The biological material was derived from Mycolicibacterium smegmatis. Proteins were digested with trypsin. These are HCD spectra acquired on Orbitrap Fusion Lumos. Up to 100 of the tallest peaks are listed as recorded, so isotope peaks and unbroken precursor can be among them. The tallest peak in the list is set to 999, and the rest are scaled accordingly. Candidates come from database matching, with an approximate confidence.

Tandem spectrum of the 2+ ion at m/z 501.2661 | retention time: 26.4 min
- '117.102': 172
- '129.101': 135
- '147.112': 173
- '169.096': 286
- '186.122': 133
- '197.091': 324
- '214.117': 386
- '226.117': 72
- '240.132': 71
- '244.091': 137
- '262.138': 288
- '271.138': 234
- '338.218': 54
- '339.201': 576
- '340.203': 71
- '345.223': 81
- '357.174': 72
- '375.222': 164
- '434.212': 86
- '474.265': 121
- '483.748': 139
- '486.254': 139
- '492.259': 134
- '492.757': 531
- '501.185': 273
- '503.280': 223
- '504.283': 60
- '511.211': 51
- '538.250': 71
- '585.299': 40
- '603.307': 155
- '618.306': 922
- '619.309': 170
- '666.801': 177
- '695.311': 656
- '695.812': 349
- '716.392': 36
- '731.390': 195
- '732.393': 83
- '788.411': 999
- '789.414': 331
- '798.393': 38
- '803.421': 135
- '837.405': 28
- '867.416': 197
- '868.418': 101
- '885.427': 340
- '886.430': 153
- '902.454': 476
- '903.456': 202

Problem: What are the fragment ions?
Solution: 147.112 [y1 +K] | 262.138 [y2 +D] | 375.222 [y3 +L] | 503.280 [y4 +Q] | 618.306 [y5 +D] | 731.390 [y6 +L] | 788.411 [y7 +G] | 902.454 [y8 +N] | 214.117 [b2 +VN] | 271.138 [b3 +G] | 129.101 [y1-H2O] | 486.254 [y4-NH3] | 885.427 [y8-NH3] | 197.091 [b2-NH3] | 837.405 [b8-H2O] | 186.122 [a2] | 492.259 [p-H2O^2] | 244.091 [int. DQ] | 357.174 [int. LDQ] | 504.283 [y4 13C] | 619.309 [y5 13C] | 732.393 [y6 13C] | 789.414 [y7 13C] | 886.430 [y8-NH3 13C] | 903.456 [y8 13C]

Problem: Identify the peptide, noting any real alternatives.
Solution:
1. VNGLDQLDK - 0.99

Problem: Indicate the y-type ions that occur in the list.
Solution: y1, y2, y3, y4, y5, y6, y7 and y8.

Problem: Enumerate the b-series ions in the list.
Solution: b2 and b3.